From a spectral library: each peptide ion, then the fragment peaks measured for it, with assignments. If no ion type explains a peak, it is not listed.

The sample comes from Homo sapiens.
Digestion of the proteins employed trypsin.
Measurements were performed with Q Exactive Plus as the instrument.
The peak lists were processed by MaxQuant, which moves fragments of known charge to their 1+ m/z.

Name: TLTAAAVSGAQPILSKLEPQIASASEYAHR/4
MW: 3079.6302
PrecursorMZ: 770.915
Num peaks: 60
101.071 5 imm(Q)
145.097 3 internal TA-CO
173.092 4 internal TA
175.119 3 y1
187.144 26 a2
197.128 1 b2-H2O
200.103 2 internal AQ
214.118 2 internal AAA
215.139 13 b2
216.098 3 internal SGA
226.119 4 internal QP
244.129 5 internal TAA
257.124 2 internal GAQ
297.156 2 internal AQP
298.176 5 b3-H2O
312.181 3 y2
315.166 6 internal TAAA
316.188 4 b3
339.203 2 internal QPI
344.157 4 internal SGAQ
357.211 1 internal LTAA
369.213 8 b4-H2O
387.223 2 b4
410.240 1 internal AQPI
430.266 1 a5
440.251 4 b5-H2O
458.260 4 b5
511.287 8 b6-H2O
529.300 4 b6
546.276 2 y4
610.355 3 b7-H2O
628.365 1 b7
675.321 2 y5
754.403 1 b9-H2O
762.363 7 y6
833.387 4 y7
898.802 1 y26(3+)
920.418 13 y8
991.458 14 y9
1104.546 3 y10
1124.614 1 b23(2+)
1227.156 5 y23(2+)
1276.665 1 y24(2+)
1329.652 30 y12
1458.682 1 y13
1699.866 2 y15
1786.911 10 y16
1899.988 9 y17
2092.101 5 y19-H2O
2110.127 100 y19
2220.163 9 y20-H2O
2238.171 2 y20
2309.234 1 y21
2366.248 23 y22
2436.238 1 y23-NH3
2453.272 29 y23
2552.344 16 y24
2623.379 13 y25
2765.448 2 y27
2866.482 3 y28
Confidence in the match: 99%

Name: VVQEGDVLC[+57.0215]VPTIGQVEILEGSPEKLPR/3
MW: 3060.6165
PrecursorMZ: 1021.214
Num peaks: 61
101.071 9 imm(Q)
171.148 13 a2
175.118 2 y1
187.143 2 internal TI-CO
199.143 10 b2
215.138 2 internal TI
228.133 4 internal VQ
230.113 2 internal QE-CO
232.110 2 internal C[+57.0215]V-CO
258.107 12 internal QE
260.104 2 internal C[+57.0215]V
272.171 7 y2
274.121 3 internal LC[+57.0215]
315.129 3 internal QEG
327.202 19 b3
357.175 3 internal VQE
373.189 3 internal VLC[+57.0215]
385.254 3 y3
401.164 3 internal EGDV
414.196 2 internal VQEG
430.155 9 internal QEGD
456.243 8 b4
497.273 2 internal PTIGQ
513.267 2 b5
513.350 2 y4
596.338 2 internal PTIGQV
610.280 3 b6-H2O
611.265 3 b6-NH3
628.290 14 b6
699.365 3 a7
709.348 2 b7-H2O
710.337 1 b7-NH3
727.359 12 b7
739.445 5 y6
840.443 6 b8
955.169 2 y26(3+)
1000.469 3 b9
1012.538 5 y9
1099.538 3 b10
1125.622 6 y10
1238.708 2 y11
1275.189 2 y23(2+)
1367.743 4 y12
1466.811 2 y13
1594.863 1 y14
1651.899 14 y15
1764.990 8 y16
1866.029 2 y17
1945.056 4 y18-H2O
1963.077 100 y18
2062.143 27 y19
2204.147 3 y20-H2O
2222.174 52 y20
2335.257 52 y21
2434.326 13 y22
2549.345 5 y23
2606.375 20 y24
2717.414 3 y25-H2O
2735.413 20 y25
2845.462 13 y26-H2O
2863.464 11 y26
Confidence in the match: 99%